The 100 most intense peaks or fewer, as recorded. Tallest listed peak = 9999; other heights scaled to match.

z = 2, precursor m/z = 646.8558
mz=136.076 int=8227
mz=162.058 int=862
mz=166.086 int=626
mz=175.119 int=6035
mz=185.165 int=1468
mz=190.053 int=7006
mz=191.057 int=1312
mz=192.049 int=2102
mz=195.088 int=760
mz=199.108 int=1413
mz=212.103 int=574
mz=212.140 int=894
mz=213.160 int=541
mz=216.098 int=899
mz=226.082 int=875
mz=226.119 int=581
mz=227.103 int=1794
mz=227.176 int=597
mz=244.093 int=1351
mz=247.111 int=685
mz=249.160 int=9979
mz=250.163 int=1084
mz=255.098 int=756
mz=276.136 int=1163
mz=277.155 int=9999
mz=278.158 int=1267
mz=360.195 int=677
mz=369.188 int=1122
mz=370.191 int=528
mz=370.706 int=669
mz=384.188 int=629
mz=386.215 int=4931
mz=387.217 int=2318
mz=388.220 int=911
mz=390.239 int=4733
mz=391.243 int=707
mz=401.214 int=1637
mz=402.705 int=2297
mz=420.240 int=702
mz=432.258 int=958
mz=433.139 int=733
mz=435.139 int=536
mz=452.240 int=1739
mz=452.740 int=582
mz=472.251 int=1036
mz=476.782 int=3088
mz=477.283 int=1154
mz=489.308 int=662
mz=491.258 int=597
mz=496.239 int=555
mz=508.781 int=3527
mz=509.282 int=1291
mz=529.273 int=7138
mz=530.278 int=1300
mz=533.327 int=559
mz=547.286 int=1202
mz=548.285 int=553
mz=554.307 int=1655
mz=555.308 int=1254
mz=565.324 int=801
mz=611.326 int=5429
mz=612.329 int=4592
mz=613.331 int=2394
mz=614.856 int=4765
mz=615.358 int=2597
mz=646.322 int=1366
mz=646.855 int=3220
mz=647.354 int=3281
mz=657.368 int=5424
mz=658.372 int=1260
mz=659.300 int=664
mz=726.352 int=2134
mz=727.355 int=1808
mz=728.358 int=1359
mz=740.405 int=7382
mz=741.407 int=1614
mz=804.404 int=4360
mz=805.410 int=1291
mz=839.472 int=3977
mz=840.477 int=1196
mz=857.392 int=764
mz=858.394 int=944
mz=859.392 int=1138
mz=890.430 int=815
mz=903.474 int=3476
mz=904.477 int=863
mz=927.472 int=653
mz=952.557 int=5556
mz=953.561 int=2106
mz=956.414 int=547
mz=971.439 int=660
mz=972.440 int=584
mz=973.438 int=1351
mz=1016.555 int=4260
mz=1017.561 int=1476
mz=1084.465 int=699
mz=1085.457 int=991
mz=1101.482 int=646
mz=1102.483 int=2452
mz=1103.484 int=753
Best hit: YILVM[Oxidation]KGAPER - 0.90 / YLLVM[Oxidation]KGAPER - 0.05
Modifications: oxidation on M5
Monoisotopic mass: 1291.6958 Da
Error: +0.9 ppm
Explained intensity: 67%
Bonds covered: 9 of 10
Precursor neutral mass: 1291.697 Da
Order not fixed by the main ion series: P9-E10
Annotation, taking the likeliest candidate:
136.076  immonium Y
175.119  y1+
185.165  LV-CO internal
199.108  PE-CO internal
213.160  LV internal
226.119  GAP internal
227.103  PE internal
227.176  IL internal
247.111  VM[Oxidation] internal
249.160  a2+
250.163  a2+ isotope
276.136  M[Oxidation]K internal
277.155  b2+
278.158  b2+ isotope
360.195  LVM[Oxidation] internal
370.706  y7-CH4SO++
384.188  y3-NH3+
390.239  b3+
391.243  b3+ isotope
401.214  y3+
402.705  y7++
420.240  y8-CH4SO++
452.240  y8++
452.740  y8++ isotope
472.251  y4+
476.782  y9-CH4SO++
477.283  y9-CH4SO++ isotope
489.308  b4+
508.781  y9++
509.282  y9++ isotope
529.273  y5+
530.278  y5+ isotope
533.327  y10-CH4SO++
565.324  y10++
614.856  parent-CH4SO++
615.358  parent-CH4SO++ isotope
646.855  parent++
647.354  parent++ isotope
657.368  y6+
658.372  y6+ isotope
740.405  y7-CH4SO+
741.407  y7-CH4SO+ isotope
804.404  y7+
805.410  y7+ isotope
839.472  y8-CH4SO+
840.477  y8-CH4SO+ isotope
903.474  y8+
904.477  y8+ isotope
952.557  y9-CH4SO+
953.561  y9-CH4SO+ isotope
1016.555  y9+
1017.561  y9+ isotope

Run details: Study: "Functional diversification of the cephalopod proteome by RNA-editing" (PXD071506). Species listed for the study: Homo sapiens and Doryteuthis pealeii. Multi-protease digestion for abundance proteomics, phosphopeptide enrichment, and solvent-shift protein stability assays; LC-MS/MS on an Orbitrap Exploris 480. The digestion used trypsin. Measured on Orbitrap Exploris 480 (HCD).